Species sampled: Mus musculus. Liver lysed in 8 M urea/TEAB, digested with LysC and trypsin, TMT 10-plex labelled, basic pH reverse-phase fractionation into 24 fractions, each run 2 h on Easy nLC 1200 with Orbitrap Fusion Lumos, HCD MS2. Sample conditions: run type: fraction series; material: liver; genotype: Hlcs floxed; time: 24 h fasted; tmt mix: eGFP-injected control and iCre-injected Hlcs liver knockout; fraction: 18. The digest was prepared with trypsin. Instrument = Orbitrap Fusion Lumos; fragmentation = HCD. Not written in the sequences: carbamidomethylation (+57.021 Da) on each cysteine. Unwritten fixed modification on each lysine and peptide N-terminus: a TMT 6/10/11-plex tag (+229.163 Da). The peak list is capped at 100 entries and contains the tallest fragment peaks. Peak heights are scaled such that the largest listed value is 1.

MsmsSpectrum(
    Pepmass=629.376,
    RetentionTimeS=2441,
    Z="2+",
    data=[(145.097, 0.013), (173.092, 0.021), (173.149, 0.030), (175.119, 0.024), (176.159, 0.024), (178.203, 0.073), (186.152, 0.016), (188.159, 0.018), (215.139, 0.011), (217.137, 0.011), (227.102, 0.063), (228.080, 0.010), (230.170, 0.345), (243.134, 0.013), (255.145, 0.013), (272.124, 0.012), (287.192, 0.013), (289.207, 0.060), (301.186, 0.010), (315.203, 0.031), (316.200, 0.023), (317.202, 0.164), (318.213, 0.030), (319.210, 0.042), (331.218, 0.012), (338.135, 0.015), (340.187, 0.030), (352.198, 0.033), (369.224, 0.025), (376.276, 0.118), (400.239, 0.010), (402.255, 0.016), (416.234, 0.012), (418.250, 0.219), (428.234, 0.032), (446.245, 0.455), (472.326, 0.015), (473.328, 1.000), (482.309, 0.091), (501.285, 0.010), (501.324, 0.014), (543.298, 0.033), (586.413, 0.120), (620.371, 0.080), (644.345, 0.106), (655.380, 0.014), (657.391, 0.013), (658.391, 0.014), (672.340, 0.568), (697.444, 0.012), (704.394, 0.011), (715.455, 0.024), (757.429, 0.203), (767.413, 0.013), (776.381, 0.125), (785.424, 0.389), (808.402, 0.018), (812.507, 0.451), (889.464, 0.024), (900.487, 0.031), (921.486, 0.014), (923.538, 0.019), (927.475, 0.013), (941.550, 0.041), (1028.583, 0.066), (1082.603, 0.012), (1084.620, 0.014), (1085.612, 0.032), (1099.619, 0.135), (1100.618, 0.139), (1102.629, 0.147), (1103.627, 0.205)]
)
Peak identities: 376.276 -> y1, 473.328 -> y2, 715.455 -> y4, 812.507 -> y5, 941.550 -> y6, 317.202 -> b1, 446.245 -> b2, 543.298 -> b3, 785.424 -> b5, 697.444 -> y4-H2O, 923.538 -> y6-H2O, 428.234 -> b2-H2O, 767.413 -> b5-H2O, 289.207 -> a1, 418.250 -> a2, 757.429 -> a5, 620.371 -> precursor-H2O²⁺, 215.139 -> int. LE-CO, 227.102 -> int. EP, 243.134 -> int. LE, 340.187 -> int. EPL, 230.170 -> cleaved tag
Peptide: SEPLEPK (55%); else something else (45%)
Measured neutral mass: 1256.737 Da